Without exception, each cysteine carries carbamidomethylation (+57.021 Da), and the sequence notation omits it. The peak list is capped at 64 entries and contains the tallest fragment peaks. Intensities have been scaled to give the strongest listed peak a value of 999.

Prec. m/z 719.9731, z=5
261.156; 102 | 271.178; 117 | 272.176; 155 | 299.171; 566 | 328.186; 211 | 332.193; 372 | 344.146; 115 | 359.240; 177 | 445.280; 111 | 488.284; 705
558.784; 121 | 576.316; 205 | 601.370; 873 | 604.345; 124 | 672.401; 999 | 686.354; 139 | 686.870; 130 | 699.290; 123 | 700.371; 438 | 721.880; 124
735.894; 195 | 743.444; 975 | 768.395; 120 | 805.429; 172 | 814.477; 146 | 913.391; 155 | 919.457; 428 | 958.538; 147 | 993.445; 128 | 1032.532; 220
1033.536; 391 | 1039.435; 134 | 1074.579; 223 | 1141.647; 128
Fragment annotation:
ion	m/z
b3	328.186
y3	359.240
y4	488.284
y5	601.370
y6	672.401
b14^2+	700.371
b15^2+	735.894
y7	743.444
y8	814.477
y10	958.538
Likeliest peptide: VLDVFSHVGGFGLAALAAGATHATCVDGSAAALELAR (0.90)
PTMs: only the fixed ones
Calculated monoisotopic mass: 3594.8253 Da
Error: +1.1 ppm
Bonds covered: 10 of 36
From protein: SAM-dependent methyltransferase (Pden_1954, A1B3F2)
Protein's organism: Paracoccus denitrificans
Further peaks fit a co-eluting peptide: YGLFTNAEGGILDDLMIANK, charge 3, m/z 719.03; its peaks: y2 261.156, y3 332.193, y4 445.280, y5 576.316, y8 919.457

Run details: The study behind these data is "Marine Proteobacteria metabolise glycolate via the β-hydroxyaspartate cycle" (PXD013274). The specimen is from Paracoccus denitrificans PD1222. Sample details: strain: PD1222; material: cells; time: mid-exponential phase; extract: SDS lysate, tryptic peptides (SP3). The protease used was trypsin. Instrument: Q Exactive.